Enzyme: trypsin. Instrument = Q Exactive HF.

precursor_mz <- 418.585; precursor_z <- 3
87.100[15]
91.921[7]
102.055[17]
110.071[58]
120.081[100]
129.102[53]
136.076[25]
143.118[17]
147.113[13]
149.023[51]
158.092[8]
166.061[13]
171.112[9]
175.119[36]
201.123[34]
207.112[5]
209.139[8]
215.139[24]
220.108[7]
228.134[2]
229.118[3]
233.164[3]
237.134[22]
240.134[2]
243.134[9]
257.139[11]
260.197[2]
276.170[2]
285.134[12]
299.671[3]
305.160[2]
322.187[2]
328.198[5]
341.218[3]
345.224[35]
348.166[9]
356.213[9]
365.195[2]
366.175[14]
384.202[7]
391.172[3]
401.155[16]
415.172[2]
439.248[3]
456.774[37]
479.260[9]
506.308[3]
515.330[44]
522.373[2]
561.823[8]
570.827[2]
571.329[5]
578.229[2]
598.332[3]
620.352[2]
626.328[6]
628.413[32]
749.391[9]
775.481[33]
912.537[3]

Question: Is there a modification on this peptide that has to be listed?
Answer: No, none.

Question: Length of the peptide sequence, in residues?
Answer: Number of residues: 11.

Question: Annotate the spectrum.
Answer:
  175.119 y1
  345.224 y3
  515.330 y5
  628.413 y6
  775.481 y7
  912.537 y8
  456.774 y8 2+
  506.308 y9 2+
  570.827 y10 2+
  243.134 b2
  479.260 b4
  240.134 b4 2+
  626.328 b5
  158.092 y1-NH3
  328.198 y3-NH3
  561.823 y10-H2O 2+
  215.139 a2
  598.332 a5
  143.118 int. LG-CO
  171.112 int. LG
  201.123 int. EV-CO
  209.139 int. VH-CO
  228.134 int. GIG
  229.118 int. EV
  237.134 int. VH
  257.139 int. HF-CO
  285.134 int. HF
  341.218 int. LGIG
  348.166 int. EVH-H2O
  366.175 int. EVH
  384.202 int. VHF
  102.055 imm E
  110.071 imm H
  120.081 imm F

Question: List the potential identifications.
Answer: LEVHFLGIGIR (near certain)

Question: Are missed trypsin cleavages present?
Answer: Missed sites: 0.

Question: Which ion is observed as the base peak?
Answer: Assignment for m/z 120.081: imm F, i.e. the immonium ion of phenylalanine.

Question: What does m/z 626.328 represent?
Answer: The m/z 626.328 peak is b5, meaning the first 5 residues (LEVHF), charge 1+.